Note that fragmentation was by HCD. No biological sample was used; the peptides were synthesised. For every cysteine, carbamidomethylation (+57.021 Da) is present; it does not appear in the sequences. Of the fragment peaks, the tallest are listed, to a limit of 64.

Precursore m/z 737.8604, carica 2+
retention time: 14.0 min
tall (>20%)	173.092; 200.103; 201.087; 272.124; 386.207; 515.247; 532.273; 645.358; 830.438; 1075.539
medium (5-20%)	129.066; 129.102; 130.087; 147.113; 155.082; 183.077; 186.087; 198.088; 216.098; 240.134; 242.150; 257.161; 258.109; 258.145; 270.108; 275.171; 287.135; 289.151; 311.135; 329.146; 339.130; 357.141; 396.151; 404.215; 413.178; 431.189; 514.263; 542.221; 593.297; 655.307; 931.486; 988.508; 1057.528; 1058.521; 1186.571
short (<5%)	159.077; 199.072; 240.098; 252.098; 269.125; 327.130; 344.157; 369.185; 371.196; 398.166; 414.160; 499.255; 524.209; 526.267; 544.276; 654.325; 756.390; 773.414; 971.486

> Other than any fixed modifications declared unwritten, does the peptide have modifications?
Nope.

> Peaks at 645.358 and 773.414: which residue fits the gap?
The gap equals 128.056 and corresponds to glutamine (Q), which has a residue mass of 128.059.

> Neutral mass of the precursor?
Neutral mass = 2 × (m/z − 1.00728) = 1473.706 Da.

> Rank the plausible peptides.
AEAQSGTGQLQEQK
Match probability: 99%
Competing matches: n/a

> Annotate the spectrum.
y1-H2O 129.102 | y1-NH3 130.087 | y1 147.113 | int GT 159.077 | a2 173.092 | b2-H2O 183.077 | int GQ 186.087 | int QS-H2O 198.088 | int AQ 200.103 | b2 201.087 | int QS 216.098 | int QE-H2O 240.098 | int QL 242.150 | y2-H2O 257.161 | int QE 258.109 | y2-NH3 258.145 | int AQS-H2O 269.125 | b3 272.124 | y2 275.171 | int AQS 287.135 | int EAQ-H2O 311.135 | int EAQ 329.146 | int AQSG 344.157 | int LQE 371.196 | y3-H2O 386.207 | y3 404.215 | int QLQE 499.255 | y4-H2O 514.263 | y4-NH3 515.247 | y4 532.273 | y11-H2O²⁺ 593.297 | y5 645.358 | y6-NH3 756.390 | y6 773.414 | y7 830.438 | y8 931.486 | y9-NH3 971.486 | y9 988.508 | y10-H2O 1057.528 | y10-NH3 1058.521 | y10 1075.539 | y11-NH3 1186.571

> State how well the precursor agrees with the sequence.
The m/z calculates to 737.8603, so the error is +0.2 ppm.